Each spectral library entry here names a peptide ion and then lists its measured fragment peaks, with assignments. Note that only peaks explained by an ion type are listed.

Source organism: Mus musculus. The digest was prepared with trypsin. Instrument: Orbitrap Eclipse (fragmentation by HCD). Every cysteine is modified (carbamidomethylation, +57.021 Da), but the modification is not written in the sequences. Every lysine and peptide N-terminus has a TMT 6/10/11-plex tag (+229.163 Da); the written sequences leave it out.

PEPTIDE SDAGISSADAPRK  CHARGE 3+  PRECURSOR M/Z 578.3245
* mz 159.076 intensity 5 <int. SA>
* mz 187.071 intensity 3 <int. DA>
* mz 230.170 intensity 100 <cleaved tag>
* mz 244.093 intensity 3 <int. DAG>
* mz 274.103 intensity 6 <int. SAD>
* mz 289.207 intensity 7 <a1>
* mz 306.705 intensity 13 <y3-NH3²⁺>
* mz 315.218 intensity 4 <y3²⁺>
* mz 317.202 intensity 10 <b1>
* mz 342.224 intensity 5 <y4-NH3²⁺>
* mz 350.737 intensity 37 <y4²⁺>
* mz 376.276 intensity 42 <y1>
* mz 432.229 intensity 33 <b2>
* mz 503.266 intensity 12 <b3>
* mz 515.350 intensity 10 <y2-NH3>
* mz 532.292 intensity 3 <a4>
* mz 560.287 intensity 53 <b4>
* mz 612.402 intensity 21 <y3-NH3>
* mz 645.376 intensity 13 <a5>
* mz 651.372 intensity 3 <y11²⁺>
* mz 651.872 intensity 4 <y11²⁺ M+1>
* mz 673.371 intensity 15 <b5>
* mz 683.439 intensity 10 <y4-NH3>
* mz 700.466 intensity 11 <y4>
* mz 742.392 intensity 5 <b6-H2O>
* mz 760.403 intensity 8 <b6>
* mz 829.424 intensity 4 <b7-H2O>
* mz 847.435 intensity 4 <b7>
* mz 1033.497 intensity 11 <b9>
* mz 1043.570 intensity 4 <y8-NH3>
* mz 1060.592 intensity 8 <y8>
Certainty: near certain, 99%

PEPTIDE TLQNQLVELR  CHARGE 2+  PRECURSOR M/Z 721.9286
* mz 158.092 intensity 16 <y1-NH3>
* mz 175.119 intensity 53 <y1>
* mz 230.170 intensity 100 <cleaved tag>
* mz 271.176 intensity 12 <y2-NH3>
* mz 288.203 intensity 66 <y2>
* mz 303.223 intensity 21 <a1>
* mz 331.218 intensity 44 <b1>
* mz 356.193 intensity 9 <int. LQN>
* mz 416.307 intensity 10 <a2>
* mz 417.245 intensity 8 <y3>
* mz 444.302 intensity 34 <b2>
* mz 572.360 intensity 36 <b3>
* mz 629.398 intensity 7 <y5>
* mz 686.403 intensity 28 <b4>
* mz 786.466 intensity 12 <a5>
* mz 814.461 intensity 51 <b5>
* mz 854.472 intensity 7 <y7-NH3>
* mz 871.499 intensity 15 <y7>
* mz 899.548 intensity 7 <a6>
* mz 927.545 intensity 33 <b6>
* mz 999.557 intensity 17 <y8>
* mz 1026.615 intensity 13 <b7>
* mz 1112.641 intensity 25 <y9>
* mz 1155.656 intensity 13 <b8>
Certainty: near certain, 99%

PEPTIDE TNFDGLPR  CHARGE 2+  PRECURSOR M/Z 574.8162
* mz 112.087 intensity 4 <immonium R-NH3>
* mz 120.081 intensity 15 <immonium F>
* mz 158.093 intensity 9 <y1-NH3>
* mz 175.119 intensity 21 <y1>
* mz 230.170 intensity 71 <cleaved tag>
* mz 255.145 intensity 62 <y2-NH3>
* mz 272.172 intensity 20 <y2>
* mz 303.223 intensity 8 <a1>
* mz 331.218 intensity 12 <b1>
* mz 442.277 intensity 100 <y4>
* mz 445.261 intensity 18 <b2>
* mz 557.304 intensity 4 <y5>
* mz 564.335 intensity 9 <a3>
* mz 592.330 intensity 10 <b3>
* mz 704.373 intensity 4 <y6>
* mz 707.356 intensity 53 <b4>
* mz 764.378 intensity 57 <b5>
* mz 818.416 intensity 8 <y7>
* mz 849.467 intensity 26 <a6>
* mz 877.462 intensity 15 <b6>
Certainty: near certain, 99%

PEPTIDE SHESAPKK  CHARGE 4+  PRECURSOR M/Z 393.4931
* mz 110.071 intensity 90 <immonium H>
* mz 227.634 intensity 10 <b2²⁺>
* mz 230.170 intensity 100 <cleaved tag>
* mz 289.207 intensity 10 <a1>
* mz 292.155 intensity 5 <b3²⁺>
* mz 317.202 intensity 24 <b1>
* mz 326.666 intensity 7 <b4-H2O²⁺>
* mz 335.671 intensity 5 <b4²⁺>
* mz 367.270 intensity 4 <y2²⁺>
* mz 376.275 intensity 34 <y1>
* mz 415.796 intensity 15 <y3²⁺>
* mz 426.266 intensity 14 <a2>
* mz 436.250 intensity 4 <b2-H2O>
* mz 454.260 intensity 25 <b2>
* mz 494.831 intensity 6 <y5²⁺>
Certainty: near certain, 99%

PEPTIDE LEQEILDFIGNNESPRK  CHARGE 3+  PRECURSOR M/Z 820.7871
* mz 120.081 intensity 29 <immonium F>
* mz 230.170 intensity 100 <cleaved tag>
* mz 315.259 intensity 14 <a1>
* mz 343.254 intensity 19 <b1>
* mz 358.734 intensity 7 <y4²⁺>
* mz 376.276 intensity 32 <y1>
* mz 444.302 intensity 6 <a2>
* mz 472.297 intensity 26 <b2>
* mz 600.355 intensity 10 <b3>
* mz 612.403 intensity 12 <y3-NH3>
* mz 695.885 intensity 13 <y10²⁺>
* mz 696.387 intensity 13 <y10²⁺ M+1>
* mz 729.398 intensity 31 <b4>
* mz 842.481 intensity 15 <b5>
* mz 1070.592 intensity 23 <b7>
* mz 1113.585 intensity 6 <y8-NH3>
* mz 1130.611 intensity 15 <y8>
* mz 1217.658 intensity 7 <b8>
* mz 1390.760 intensity 6 <y10>
* mz 1391.765 intensity 6 <y10 M+1>
* mz 1505.791 intensity 6 <y11>
* mz 1506.790 intensity 8 <y11 M+1>
Certainty: near certain, 99%